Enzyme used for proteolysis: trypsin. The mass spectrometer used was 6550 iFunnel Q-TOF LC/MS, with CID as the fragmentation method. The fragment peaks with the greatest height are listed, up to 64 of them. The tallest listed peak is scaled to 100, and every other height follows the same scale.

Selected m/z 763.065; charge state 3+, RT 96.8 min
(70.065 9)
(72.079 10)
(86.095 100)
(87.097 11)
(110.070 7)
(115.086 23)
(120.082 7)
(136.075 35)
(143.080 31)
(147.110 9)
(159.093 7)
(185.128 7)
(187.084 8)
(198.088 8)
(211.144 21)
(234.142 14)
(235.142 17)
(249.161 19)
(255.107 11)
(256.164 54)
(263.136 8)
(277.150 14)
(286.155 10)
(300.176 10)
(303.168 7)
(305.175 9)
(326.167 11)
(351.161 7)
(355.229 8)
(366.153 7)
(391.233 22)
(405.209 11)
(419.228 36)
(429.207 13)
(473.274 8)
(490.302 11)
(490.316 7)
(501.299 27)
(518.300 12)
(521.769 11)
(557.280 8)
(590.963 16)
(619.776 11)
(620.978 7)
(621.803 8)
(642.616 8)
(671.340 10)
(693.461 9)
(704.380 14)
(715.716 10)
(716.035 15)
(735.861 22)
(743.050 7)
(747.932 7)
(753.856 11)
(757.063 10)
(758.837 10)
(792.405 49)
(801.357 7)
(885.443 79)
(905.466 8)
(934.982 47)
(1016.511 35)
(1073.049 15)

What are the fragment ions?
70.065: imm. P
72.079: imm. V
86.095: imm. L/I
87.097: imm. L/I 13C
110.070: imm. H
115.086: a2
120.082: imm. F
136.075: imm. Y
143.080: b2
147.110: y1
159.093: imm. W
185.128: AL internal
234.142: y2
235.142: YV-CO internal
256.164: b3
263.136: YV internal
286.155: VW internal
326.167: EPV internal
391.233: a4
419.228: b4
490.302: a5
501.299: y5
518.300: b5
521.769: y9^2+
557.280: y10^2+
621.803: y11^2+
671.340: y12^2+
704.380: b6
735.861: y13^2+
757.063: precursor-H2O^3+
792.405: y14^2+
885.443: y15^2+
905.466: y8
934.982: y16^2+
1016.511: y17^2+
1073.049: y18^2+

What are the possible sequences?
1) AALYVWLEVEAHQFEPVASK (0.99)

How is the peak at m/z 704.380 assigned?
The ion observed at m/z 704.380 is b6. It represents the first 6 residues (AALYVW), charge 1+.

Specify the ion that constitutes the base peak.
The peak at m/z 86.095 is assigned to imm. L/I, which represents the immonium ion of leucine or isoleucine.